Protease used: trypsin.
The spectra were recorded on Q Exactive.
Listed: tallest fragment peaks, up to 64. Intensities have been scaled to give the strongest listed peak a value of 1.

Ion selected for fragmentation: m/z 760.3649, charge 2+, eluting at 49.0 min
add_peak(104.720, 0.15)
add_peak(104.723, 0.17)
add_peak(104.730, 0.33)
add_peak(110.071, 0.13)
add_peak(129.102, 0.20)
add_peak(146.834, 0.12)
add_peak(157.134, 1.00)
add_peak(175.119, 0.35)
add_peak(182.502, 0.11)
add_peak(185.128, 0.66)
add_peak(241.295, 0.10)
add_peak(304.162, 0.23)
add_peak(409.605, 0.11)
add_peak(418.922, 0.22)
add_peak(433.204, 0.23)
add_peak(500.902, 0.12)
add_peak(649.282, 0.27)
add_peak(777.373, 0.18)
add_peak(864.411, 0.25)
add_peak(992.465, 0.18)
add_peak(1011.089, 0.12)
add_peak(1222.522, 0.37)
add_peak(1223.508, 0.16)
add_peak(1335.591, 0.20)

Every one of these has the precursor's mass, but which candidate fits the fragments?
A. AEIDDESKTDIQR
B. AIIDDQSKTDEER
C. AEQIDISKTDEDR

B fits best.

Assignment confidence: high, 99%
Peak annotations: 175.119: y1, 304.162: y2, 433.204: y3, 649.282: y5, 777.373: y6, 864.411: y7, 992.465: y8, 1222.522: y10, 1335.591: y11, 185.128: b2, 157.134: a2